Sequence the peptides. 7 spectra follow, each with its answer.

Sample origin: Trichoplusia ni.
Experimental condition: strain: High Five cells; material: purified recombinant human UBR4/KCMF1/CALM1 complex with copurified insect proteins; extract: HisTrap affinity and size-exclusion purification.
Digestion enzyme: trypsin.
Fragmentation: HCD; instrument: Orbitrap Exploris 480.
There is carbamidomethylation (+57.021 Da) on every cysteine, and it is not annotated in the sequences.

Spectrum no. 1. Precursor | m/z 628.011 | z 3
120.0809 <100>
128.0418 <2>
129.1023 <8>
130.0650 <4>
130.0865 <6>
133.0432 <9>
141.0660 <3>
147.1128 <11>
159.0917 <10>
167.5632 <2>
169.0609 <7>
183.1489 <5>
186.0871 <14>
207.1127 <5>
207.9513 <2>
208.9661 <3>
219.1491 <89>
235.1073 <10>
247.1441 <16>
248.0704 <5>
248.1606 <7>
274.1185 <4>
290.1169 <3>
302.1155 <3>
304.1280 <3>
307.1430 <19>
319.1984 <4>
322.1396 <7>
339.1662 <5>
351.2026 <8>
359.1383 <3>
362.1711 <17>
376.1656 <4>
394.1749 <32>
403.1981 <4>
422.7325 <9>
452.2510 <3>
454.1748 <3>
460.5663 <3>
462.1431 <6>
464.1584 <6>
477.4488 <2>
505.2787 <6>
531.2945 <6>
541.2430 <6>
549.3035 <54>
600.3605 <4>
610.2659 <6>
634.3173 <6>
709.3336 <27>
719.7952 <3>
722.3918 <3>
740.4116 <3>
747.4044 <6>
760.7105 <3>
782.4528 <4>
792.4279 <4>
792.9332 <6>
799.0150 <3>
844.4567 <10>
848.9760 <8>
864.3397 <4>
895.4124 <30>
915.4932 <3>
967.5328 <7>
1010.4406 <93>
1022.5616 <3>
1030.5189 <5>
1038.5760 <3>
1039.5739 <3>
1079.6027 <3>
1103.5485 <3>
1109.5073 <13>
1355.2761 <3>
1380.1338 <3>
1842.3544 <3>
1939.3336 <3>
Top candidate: ANLGRVQLDAPIEWATK - 99%
Fragment matches: 129.1023 (y(1)-H2O), 130.0865 (y(1)-NH3), 147.1128 (y(1)), 159.0917 (immonium W), 169.0609 (b(2)-NH3), 186.0871 (b(2)), 248.1606 (y(2)), 319.1984 (y(3)), 339.1662 (b(4)-NH3), 422.7325 (y(7)++), 505.2787 (y(4)), 634.3173 (y(5)), 722.3918 (b(7)-NH3), 747.4044 (y(6)), 792.4279 (y(14)++), 792.9332 (y(14)++ isotope), 844.4567 (y(7)), 848.9760 (y(15)++), 915.4932 (y(8)), 967.5328 (b(9)), 1030.5189 (y(9)), 1038.5760 (b(10)), 1039.5739 (b(10) isotope)

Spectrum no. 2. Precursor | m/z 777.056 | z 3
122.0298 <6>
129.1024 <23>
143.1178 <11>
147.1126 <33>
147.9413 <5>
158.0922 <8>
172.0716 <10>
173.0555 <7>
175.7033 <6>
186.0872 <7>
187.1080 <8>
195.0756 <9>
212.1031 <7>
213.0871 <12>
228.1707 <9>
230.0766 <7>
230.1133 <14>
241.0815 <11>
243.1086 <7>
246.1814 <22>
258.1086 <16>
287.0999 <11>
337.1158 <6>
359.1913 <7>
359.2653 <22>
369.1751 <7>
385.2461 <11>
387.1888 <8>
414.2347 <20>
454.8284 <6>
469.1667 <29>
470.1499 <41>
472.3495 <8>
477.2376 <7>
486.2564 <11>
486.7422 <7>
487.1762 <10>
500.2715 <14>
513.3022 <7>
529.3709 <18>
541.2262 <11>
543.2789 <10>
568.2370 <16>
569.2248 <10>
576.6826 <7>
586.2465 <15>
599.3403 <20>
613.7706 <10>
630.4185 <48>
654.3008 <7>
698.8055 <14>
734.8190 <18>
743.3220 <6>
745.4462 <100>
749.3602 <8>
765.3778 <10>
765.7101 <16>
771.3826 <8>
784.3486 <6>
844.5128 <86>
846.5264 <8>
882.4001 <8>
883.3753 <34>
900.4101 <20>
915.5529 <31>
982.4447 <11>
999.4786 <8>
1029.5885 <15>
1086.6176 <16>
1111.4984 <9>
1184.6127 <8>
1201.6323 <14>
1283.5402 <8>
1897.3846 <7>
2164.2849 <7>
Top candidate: QENDVKADVEDGNAVDTGILVK - 99%
Fragment matches: 129.1024 (y(1)-H2O), 147.1126 (y(1)), 158.0922 (internal-NA-CO), 172.0716 (internal-GN), 173.0555 (internal-DG), 186.0872 (internal-NA), 228.1707 (y(2)-H2O), 230.0766 (internal-ND), 230.1133 (a(2)), 241.0815 (b(2)-NH3), 243.1086 (internal-GNA), 246.1814 (y(2)), 258.1086 (b(2)), 287.0999 (internal-DGN), 359.2653 (y(3)), 385.2461 (internal-TGIL), 387.1888 (internal-AVDT), 414.2347 (internal-DVKA), 469.1667 (b(4)-H2O), 470.1499 (b(4)-NH3), 472.3495 (y(4)), 487.1762 (b(4)), 529.3709 (y(5)), 568.2370 (b(5)-H2O), 569.2248 (b(5)-NH3), 586.2465 (b(5)), 630.4185 (y(6)), 698.8055 (b(13)-H2O++), 734.8190 (b(14)-NH3++), 743.3220 (b(14)++), 745.4462 (y(7)), 771.3826 (parent-NH3+++), 784.3486 (b(15)-NH3++), 844.5128 (y(8)), 882.4001 (b(8)-H2O), 883.3753 (b(8)-NH3), 900.4101 (b(8)), 915.5529 (y(9)), 982.4447 (b(9)-NH3), 999.4786 (b(9)), 1029.5885 (y(10)), 1086.6176 (y(11)), 1111.4984 (b(10)-NH3), 1184.6127 (y(12)-NH3), 1201.6323 (y(12)), 1283.5402 (b(12)-NH3)

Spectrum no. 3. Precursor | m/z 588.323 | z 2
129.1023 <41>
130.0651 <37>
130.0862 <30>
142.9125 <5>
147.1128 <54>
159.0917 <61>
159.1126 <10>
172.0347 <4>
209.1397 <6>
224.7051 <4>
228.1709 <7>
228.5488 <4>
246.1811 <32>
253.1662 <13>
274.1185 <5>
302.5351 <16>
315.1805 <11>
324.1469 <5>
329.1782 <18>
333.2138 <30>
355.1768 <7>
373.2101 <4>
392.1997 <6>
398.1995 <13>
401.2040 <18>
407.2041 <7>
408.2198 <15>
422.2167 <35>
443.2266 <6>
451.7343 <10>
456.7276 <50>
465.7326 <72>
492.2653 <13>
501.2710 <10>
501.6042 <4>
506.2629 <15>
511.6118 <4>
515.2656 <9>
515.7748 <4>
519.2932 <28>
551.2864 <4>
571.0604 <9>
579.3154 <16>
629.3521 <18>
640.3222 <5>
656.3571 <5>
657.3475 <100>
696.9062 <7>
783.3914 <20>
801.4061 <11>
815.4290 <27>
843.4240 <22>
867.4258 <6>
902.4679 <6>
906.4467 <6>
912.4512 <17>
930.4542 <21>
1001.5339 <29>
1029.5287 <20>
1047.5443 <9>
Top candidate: LRSYHWSVK - 90%
Fragment matches: 129.1023 (y(1)-H2O), 130.0862 (y(1)-NH3), 147.1128 (y(1)), 159.0917 (immonium W), 228.1709 (y(2)-H2O), 246.1811 (y(2)), 253.1662 (b(2)-NH3), 274.1185 (internal-WS), 324.1469 (internal-HW), 329.1782 (b(5)++), 333.2138 (y(3)), 401.2040 (y(6)-H2O++), 407.2041 (internal-RSY), 422.2167 (b(6)++), 456.7276 (b(7)-H2O++), 465.7326 (b(7)++), 506.2629 (b(8)-H2O++), 515.2656 (b(8)++), 519.2932 (y(4)), 579.3154 (parent-H2O++), 629.3521 (a(5)), 640.3222 (b(5)-NH3), 656.3571 (y(5)), 657.3475 (b(5)), 801.4061 (y(6)-H2O), 815.4290 (a(6)), 843.4240 (b(6)), 902.4679 (a(7)), 906.4467 (y(7)), 912.4512 (b(7)-H2O), 930.4542 (b(7)), 1001.5339 (a(8)), 1029.5287 (b(8))

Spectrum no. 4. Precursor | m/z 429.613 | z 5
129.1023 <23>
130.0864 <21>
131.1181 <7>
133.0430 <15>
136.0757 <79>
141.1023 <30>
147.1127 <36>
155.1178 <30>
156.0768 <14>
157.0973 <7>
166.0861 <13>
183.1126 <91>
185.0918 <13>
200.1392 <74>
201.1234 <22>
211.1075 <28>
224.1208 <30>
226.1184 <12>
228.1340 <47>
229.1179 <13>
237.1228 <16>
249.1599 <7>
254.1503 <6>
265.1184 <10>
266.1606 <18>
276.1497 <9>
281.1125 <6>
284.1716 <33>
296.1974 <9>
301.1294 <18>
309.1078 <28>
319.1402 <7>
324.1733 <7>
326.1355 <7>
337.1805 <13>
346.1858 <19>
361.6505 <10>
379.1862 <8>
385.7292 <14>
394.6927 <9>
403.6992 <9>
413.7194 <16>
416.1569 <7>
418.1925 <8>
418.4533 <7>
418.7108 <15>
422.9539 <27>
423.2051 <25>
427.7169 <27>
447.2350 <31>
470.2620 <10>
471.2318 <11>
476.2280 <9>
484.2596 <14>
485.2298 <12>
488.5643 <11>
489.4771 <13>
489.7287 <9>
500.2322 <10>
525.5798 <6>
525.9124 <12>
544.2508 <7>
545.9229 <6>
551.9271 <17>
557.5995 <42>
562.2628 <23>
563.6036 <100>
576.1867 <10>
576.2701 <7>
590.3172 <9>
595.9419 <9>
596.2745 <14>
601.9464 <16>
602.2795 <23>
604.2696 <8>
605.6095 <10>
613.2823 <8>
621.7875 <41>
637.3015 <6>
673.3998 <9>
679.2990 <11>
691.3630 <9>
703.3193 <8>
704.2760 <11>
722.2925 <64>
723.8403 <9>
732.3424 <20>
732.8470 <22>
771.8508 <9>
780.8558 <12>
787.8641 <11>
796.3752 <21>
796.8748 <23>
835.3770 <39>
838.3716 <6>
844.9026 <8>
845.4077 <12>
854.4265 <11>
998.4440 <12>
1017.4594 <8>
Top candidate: LNIDPQARHTYICDYHK - 99%
Fragment matches: 129.1023 (y(1)-H2O), 130.0864 (y(1)-NH3), 133.0430 (immonium C(cam)), 136.0757 (immonium Y), 147.1127 (y(1)), 200.1392 (a(2)), 201.1234 (internal-ID-CO), 211.1075 (b(2)-NH3), 224.1208 (y(3)++), 226.1184 (internal-PQ), 228.1340 (b(2)), 229.1179 (internal-ID), 237.1228 (internal-TY-CO), 265.1184 (internal-TY), 266.1606 (y(2)-H2O), 284.1716 (y(2)), 301.1294 (internal-YH), 361.6505 (y(5)++), 416.1569 (internal-DYH), 418.1925 (y(6)++), 447.2350 (y(3)), 488.5643 (y(11)+++), 544.2508 (y(4)-H2O), 562.2628 (y(4)), 563.6036 (y(13)+++), 576.1867 (internal-CDYH), 590.3172 (internal-PQARH), 601.9464 (y(14)+++), 602.2795 (y(14)+++ isotope), 691.3630 (internal-PQARHT), 704.2760 (y(5)-H2O), 722.2925 (y(5)), 732.3424 (y(11)++), 732.8470 (y(11)++ isotope), 787.8641 (y(12)-NH3++), 796.3752 (y(12)++), 796.8748 (y(12)++ isotope), 835.3770 (y(6)), 844.9026 (y(13)++), 845.4077 (y(13)++ isotope), 998.4440 (y(7))

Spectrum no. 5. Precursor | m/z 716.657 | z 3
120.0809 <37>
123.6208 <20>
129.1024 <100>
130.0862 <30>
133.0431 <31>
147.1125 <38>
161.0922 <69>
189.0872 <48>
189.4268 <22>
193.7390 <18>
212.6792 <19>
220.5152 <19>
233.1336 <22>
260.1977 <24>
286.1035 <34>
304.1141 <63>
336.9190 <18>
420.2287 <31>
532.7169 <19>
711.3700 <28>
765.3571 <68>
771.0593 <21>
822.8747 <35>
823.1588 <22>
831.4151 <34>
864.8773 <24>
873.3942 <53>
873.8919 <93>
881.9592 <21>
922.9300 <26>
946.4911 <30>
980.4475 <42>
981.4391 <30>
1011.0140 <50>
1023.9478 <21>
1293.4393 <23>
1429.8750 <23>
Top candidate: TSDVTDTRGNEFEEFCLK - 99%
Fragment matches: 120.0809 (immonium F), 129.1024 (y(1)-H2O), 130.0862 (y(1)-NH3), 133.0431 (immonium C(cam)), 147.1125 (y(1)), 161.0922 (a(2)), 189.0872 (b(2)), 260.1977 (y(2)), 286.1035 (b(3)-H2O), 304.1141 (b(3)), 420.2287 (y(3)), 765.3571 (y(12)++), 822.8747 (y(13)++), 864.8773 (b(15)++), 873.3942 (y(14)++), 873.8919 (y(14)++ isotope), 922.9300 (y(15)++), 980.4475 (y(16)++)

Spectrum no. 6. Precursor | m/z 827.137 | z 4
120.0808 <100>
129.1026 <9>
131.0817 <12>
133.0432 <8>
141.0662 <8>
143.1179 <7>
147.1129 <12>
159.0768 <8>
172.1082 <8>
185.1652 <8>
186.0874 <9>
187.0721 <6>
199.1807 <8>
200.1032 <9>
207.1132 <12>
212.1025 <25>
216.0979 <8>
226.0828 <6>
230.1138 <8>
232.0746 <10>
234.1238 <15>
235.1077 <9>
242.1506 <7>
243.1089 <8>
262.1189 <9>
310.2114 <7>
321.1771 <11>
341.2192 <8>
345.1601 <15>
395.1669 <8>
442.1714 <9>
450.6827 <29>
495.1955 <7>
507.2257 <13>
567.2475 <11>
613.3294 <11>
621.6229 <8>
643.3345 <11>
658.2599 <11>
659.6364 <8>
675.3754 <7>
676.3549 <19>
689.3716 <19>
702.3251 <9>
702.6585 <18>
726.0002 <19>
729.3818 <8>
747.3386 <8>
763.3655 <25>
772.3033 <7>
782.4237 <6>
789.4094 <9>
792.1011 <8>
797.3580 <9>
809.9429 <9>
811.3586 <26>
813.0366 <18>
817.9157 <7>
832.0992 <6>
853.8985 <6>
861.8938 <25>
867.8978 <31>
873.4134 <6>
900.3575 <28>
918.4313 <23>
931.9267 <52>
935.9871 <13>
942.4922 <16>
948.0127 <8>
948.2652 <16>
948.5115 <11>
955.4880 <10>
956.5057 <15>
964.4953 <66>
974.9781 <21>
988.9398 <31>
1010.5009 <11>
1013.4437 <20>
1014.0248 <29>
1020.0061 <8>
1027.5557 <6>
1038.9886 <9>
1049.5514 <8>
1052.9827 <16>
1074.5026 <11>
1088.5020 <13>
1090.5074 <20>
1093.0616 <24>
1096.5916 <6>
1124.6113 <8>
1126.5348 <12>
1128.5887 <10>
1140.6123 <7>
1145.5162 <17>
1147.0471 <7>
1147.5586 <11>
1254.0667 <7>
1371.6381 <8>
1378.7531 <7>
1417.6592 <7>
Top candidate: HDQNYNQLLCALITQICERGDPVMDSSK - 99%
Fragment matches: 129.1026 (y(1)-H2O), 133.0432 (immonium C(cam)), 147.1129 (y(1)), 321.1771 (y(3)), 345.1601 (internal-LCA), 442.1714 (b(7)-NH3++), 450.6827 (b(7)++), 495.1955 (b(4)), 507.2257 (b(8)++), 567.2475 (y(5)), 658.2599 (b(5)), 747.3386 (y(13)++), 763.3655 (y(7)), 772.3033 (b(6)), 811.3586 (y(14)++), 861.8938 (y(15)++), 900.3575 (b(7)), 918.4313 (y(16)++), 974.9781 (y(17)++), 1010.5009 (y(18)++), 1013.4437 (b(8)), 1074.5026 (y(10)-NH3), 1090.5074 (y(19)++), 1126.5348 (b(9)), 1147.0471 (y(20)++), 1147.5586 (y(20)++ isotope)

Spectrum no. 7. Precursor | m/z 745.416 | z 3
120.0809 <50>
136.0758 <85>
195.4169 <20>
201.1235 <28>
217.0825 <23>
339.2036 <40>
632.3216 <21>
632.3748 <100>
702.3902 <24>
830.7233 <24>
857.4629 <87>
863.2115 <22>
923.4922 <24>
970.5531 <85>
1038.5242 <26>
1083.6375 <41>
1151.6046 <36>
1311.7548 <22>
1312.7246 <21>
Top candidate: NVRCTILLLLDYQPLQFK - 90%
Fragment matches: 120.0809 (immonium F), 136.0758 (immonium Y), 339.2036 (internal-QPL), 632.3748 (y(5)), 857.4629 (b(7)), 923.4922 (y(7)), 970.5531 (b(8)), 1038.5242 (y(8)), 1083.6375 (b(9)), 1151.6046 (y(9)), 1311.7548 (b(11))